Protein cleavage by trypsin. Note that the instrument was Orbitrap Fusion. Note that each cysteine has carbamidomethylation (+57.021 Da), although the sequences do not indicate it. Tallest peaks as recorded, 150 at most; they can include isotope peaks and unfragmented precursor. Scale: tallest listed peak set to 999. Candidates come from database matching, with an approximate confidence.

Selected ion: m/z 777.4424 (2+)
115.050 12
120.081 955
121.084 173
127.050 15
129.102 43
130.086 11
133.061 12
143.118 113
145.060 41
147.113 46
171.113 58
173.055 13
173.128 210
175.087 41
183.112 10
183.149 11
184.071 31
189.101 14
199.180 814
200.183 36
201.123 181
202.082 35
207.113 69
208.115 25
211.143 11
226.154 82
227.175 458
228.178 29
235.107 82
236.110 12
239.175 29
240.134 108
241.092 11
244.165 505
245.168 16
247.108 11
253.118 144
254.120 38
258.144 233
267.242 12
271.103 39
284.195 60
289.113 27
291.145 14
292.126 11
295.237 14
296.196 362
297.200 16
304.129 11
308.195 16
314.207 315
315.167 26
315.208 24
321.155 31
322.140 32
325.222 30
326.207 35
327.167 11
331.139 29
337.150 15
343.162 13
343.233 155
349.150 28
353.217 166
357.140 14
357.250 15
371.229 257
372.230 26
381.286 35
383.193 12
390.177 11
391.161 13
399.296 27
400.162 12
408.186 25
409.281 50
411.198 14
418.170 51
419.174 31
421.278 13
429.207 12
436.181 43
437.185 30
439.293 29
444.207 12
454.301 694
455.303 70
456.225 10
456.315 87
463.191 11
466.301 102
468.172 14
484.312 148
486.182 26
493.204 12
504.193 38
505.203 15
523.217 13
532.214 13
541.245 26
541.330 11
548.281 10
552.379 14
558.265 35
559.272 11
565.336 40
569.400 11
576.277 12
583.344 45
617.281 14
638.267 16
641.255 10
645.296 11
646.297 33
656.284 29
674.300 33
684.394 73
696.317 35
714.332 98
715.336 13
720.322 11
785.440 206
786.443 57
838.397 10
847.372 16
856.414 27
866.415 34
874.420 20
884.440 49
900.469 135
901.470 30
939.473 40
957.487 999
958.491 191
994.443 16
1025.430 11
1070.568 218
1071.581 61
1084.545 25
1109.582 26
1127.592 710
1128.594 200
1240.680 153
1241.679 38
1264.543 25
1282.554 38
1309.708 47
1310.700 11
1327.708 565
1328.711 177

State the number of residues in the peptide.
Residues: 15.

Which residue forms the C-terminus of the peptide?
Lysine, written K.

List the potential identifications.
{"IISLGIGDTTEPLPK": "almost certain"}

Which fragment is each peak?
129.102,y1-H2O
130.086,y1-NH3
143.118,int LG-CO
145.060,int GD-CO
147.113,y1
171.113,int LG
173.055,int GD
173.128,int IS-CO
183.112,int IS-H2O
183.149,int PL-CO
199.180,a2
200.183,a2 M+1
201.123,int IS
211.143,int PL
226.154,y2-H2O
227.175,b2
228.178,b2 M+1
240.134,int SLG-H2O
244.165,y2
245.168,y2 M+1
258.144,int SLG
284.195,int LGI
296.196,b3-H2O
297.200,b3-H2O M+1
308.195,int PLP
314.207,b3
315.208,b3 M+1
343.162,int GIGD
357.250,y3
371.229,int ISLG
372.230,int ISLG M+1
409.281,b4-H2O
454.301,y4
455.303,y4 M+1
456.315,a5
466.301,b5-H2O
484.312,b5
565.336,y5-H2O
583.344,y5
684.394,y6
785.440,y7
786.443,y7 M+1
900.469,y8
901.470,y8 M+1
939.473,y9-H2O
957.487,y9
958.491,y9 M+1
1070.568,y10
1109.582,y11-H2O
1127.592,y11
1128.594,y11 M+1
1240.680,y12
1241.679,y12 M+1
1309.708,y13-H2O
1310.700,y13-H2O M+1
1327.708,y13
1328.711,y13 M+1

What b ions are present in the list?
b2, b3 and b5.